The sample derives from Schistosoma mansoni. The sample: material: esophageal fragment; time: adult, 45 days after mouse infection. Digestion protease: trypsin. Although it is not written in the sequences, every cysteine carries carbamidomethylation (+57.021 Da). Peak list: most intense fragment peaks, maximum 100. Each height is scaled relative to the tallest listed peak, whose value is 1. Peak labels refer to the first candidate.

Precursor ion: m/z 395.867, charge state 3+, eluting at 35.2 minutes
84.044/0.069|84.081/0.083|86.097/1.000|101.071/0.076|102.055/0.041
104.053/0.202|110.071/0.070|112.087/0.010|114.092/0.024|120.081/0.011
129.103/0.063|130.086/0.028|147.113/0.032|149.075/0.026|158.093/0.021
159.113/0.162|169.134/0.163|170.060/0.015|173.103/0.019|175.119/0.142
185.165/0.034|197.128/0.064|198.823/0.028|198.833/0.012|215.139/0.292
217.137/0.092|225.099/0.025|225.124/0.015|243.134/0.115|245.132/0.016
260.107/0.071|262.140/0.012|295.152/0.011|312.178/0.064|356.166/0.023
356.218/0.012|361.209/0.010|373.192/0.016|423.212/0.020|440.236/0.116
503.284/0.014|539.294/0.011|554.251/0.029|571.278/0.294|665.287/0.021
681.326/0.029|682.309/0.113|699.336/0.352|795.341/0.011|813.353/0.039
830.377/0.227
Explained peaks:
84.04 imm(E-H2O)
86.10 imm(L/I)
101.07 imm(Q)
102.06 imm(E)
104.05 imm(M)
110.07 imm(H)
112.09 imm(R-NH3)
158.09 y(1)-NH3
175.12 y(1)
215.14 a(2)
217.14 int. LM-CO
225.12 b(2)-H2O
243.13 b(2)
245.13 int. LM
260.11 int. MQ
295.15 y(2)-NH3
312.18 y(2)
356.22 b(3)
373.19 int. LMQ
423.21 y(3)-NH3
440.24 y(3)
554.25 y(4)-NH3
571.28 y(4)
682.31 y(5)-NH3
699.34 y(5)
813.35 y(6)-NH3
830.38 y(6)
Match: IELMQMQHR 99%
Modified residues: none | Formula: C49H84N16O14S2 | Calculated mass: 1184.5794 Da | Explained intensity: 79% | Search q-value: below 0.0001 | Source protein: Putative chaperonin containing t-complex protein 1, zeta subunit, tcpz (G4V5L4) | Location: 194-202 | Species: Schistosoma mansoni